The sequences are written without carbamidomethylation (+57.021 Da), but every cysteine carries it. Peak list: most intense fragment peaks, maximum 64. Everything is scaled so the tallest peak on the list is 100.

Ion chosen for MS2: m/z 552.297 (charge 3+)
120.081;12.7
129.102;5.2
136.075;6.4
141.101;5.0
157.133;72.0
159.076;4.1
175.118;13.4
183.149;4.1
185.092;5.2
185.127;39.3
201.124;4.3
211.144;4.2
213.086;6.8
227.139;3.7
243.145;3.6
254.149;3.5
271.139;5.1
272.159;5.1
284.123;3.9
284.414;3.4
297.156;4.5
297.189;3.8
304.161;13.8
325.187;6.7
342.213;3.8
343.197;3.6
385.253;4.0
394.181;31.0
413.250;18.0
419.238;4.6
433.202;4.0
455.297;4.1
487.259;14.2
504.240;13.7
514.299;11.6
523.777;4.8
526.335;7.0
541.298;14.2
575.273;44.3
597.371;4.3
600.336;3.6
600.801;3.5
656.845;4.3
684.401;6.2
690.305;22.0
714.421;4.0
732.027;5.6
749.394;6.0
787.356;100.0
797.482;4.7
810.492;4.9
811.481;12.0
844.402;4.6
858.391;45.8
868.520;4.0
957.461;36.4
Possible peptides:
#1 ALSALK[GG]VAPDAAEER [0.99]
Elemental formula: C70H119N21O25; Monoisotopic mass: 1653.8686 Da; Share of listed intensity explained: 77%; Backbone bonds with an ion: 12 of 14; From protein: Nucleolar protein 9 (Nop9, Q8BMC4); Location: 68-82; Observed mass: 1653.869 Da; Order not fixed by the main ion series: A1-L2, L5-K6
Ion assignments:
- 787.356: y7
- 157.133: a2
- 858.391: y8
- 575.273: y5
- 185.127: b2
- 957.461: y9
- 394.181: y7++
- 690.305: y6
- 413.250: internal-K[GG]VA
- 304.161: y2
- 504.240: y4
- 175.118: y1
- 514.299: internal-SALK[GG]
- 526.335: internal-ALK[GG]V
- 213.086: internal-PD
- 325.187: b4-H2O
- 185.092: internal-PD-CO
- 272.159: b3
- 797.482: b7
- 201.124: internal-LS
- 656.845: y11++
- 159.076: internal-SA
- 455.297: internal-LK[GG]V
- 433.202: y3
- 868.520: b8
- 284.123: internal-APD
- 342.213: internal-K[GG]V
- 343.197: b4
- 254.149: b3-H2O

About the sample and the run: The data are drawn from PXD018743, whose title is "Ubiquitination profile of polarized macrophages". The sample was taken from Mus musculus. Sample details: material: macrophages; treatment: interleukin-4; extract: K-ε-GG ubiquitin remnant peptide enrichment. The protease used was trypsin. Tandem mass spectra were obtained on Q Exactive by means of HCD fragmentation.